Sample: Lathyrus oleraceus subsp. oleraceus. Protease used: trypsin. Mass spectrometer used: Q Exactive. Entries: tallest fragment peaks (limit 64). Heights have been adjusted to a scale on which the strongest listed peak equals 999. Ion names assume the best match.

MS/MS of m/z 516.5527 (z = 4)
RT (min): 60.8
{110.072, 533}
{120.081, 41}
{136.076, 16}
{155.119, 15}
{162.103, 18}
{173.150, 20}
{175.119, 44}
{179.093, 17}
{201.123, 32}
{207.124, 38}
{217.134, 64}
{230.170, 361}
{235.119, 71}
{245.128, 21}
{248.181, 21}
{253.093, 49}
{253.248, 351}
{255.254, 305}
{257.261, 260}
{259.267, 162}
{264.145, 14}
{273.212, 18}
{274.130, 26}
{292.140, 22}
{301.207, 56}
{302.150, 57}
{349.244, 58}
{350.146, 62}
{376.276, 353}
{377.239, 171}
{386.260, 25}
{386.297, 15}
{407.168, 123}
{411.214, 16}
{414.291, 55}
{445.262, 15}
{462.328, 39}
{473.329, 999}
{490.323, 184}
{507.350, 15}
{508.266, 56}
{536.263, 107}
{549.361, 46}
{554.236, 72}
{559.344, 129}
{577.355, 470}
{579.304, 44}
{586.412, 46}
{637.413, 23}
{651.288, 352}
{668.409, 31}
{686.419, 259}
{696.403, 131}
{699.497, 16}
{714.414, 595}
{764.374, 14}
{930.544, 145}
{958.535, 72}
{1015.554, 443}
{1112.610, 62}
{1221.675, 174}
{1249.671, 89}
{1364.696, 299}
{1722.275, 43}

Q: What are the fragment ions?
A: 376.276 y1+ +K[TMT6plex], 473.329 y2+ +P, 586.412 y3+ +L, 699.497 y4+ +L, 377.239 b1+ +[TMT6plex]-F, 490.323 b2+ +L, 577.355 b3+ +S, 714.414 b4+ +H, 958.535 b6+ +PF, 1015.554 b7+ +G, 1112.610 b8+ +P, 1249.671 b9+ +H, 1364.696 b10+ +D, 559.344 b3-H2O+, 696.403 b4-H2O+, 349.244 a1+, 462.328 a2+, 549.361 a3+, 686.419 a4+, 930.544 a6+, 1221.675 a9+, 201.123 internal LS, 207.124 internal HP-CO, 217.134 internal PF-CO, 235.119 internal HP, 245.128 internal PF, 253.093 internal HD, 292.140 internal GPH, 302.150 internal PFG, 350.146 internal PHD, 407.168 internal GPHD, 536.263 internal PFGPH, 651.288 internal PFGPHD, 110.072 imm(H), 120.081 imm(F), 230.170 intact tag

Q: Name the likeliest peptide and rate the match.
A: [TMT6plex]-FLSHPFGPHDLLPK[TMT6plex]
Certainty: 0.99

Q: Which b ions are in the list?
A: b1, b2, b3, b4, b6, b7, b8, b9 and b10.

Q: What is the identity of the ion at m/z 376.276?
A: The m/z 376.276 peak is y1+, meaning the last residue (K), charge 1+.

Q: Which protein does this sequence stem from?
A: cytidine deaminase (KIW84_011274, A0A9D5BEP1, Pisum sativum), residues 136 to 149.